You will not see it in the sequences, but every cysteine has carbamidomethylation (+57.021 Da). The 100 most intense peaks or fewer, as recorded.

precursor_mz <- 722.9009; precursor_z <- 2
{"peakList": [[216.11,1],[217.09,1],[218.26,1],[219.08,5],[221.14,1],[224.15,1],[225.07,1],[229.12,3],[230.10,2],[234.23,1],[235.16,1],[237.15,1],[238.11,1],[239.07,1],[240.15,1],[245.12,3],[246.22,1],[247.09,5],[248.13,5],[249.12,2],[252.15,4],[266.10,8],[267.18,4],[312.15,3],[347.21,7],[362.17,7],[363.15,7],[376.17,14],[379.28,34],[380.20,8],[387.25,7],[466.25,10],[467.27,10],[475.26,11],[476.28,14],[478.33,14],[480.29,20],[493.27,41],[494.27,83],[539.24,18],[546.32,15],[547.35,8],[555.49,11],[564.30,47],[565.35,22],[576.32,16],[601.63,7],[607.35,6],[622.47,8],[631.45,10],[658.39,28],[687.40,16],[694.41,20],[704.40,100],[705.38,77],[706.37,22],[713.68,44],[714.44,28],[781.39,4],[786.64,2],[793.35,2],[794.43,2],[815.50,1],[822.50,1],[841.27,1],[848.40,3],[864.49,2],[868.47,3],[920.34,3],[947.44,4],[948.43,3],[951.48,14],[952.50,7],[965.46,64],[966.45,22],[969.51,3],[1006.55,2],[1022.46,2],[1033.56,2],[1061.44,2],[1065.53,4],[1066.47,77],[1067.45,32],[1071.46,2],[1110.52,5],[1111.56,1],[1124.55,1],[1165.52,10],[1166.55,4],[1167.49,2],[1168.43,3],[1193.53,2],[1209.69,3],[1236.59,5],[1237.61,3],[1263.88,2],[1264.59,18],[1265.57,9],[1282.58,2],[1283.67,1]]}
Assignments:
y3: 379.28
y4: 494.27
y7: 781.39
y8: 868.47
y9: 965.46
y10²⁺: 564.30
y12²⁺: 687.40
b2: 219.08
b4: 480.29
b9: 951.48
b10: 1066.47
b11: 1165.52
b12: 1264.59
y3-NH3: 362.17
y9-H2O: 947.44
y10-NH3: 1110.52
y10-H2O²⁺: 555.49
y11-NH3: 1209.69
b7-NH3: 704.40
a12: 1236.59
y4-H2O or b9²⁺: 476.28
prec-H2O²⁺: 713.68
y3 isotope: 380.20
b9 isotope: 952.50
y9 isotope: 966.45
b10 isotope: 1067.45
y10-NH3 isotope: 1111.56
b11 isotope: 1166.55
b12 isotope: 1265.57
Proposed sequence: AFVR(+6)PSGTEDVVR(+6), probability 0.99
Chemical formula: C50[13C]12H101N19O20
Mass error: -0.0 ppm
Matched intensity: 57%
Cleavages seen: 10 of 12
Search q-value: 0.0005
Protein: Phosphoacetylglucosamine mutase (PGM3, O95394)
Stretches of unproven order: G7-E9

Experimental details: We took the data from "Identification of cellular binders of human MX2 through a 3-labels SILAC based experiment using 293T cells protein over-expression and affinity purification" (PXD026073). The specimen is from Homo sapiens. Sample conditions: strain: 293T; material: cell lysate; extract: streptavidin affinity purification. The enzyme used for digestion was trypsin. Mass spectrometer used: LTQ Orbitrap Velos. Fragment tolerance: 0.5 m/z.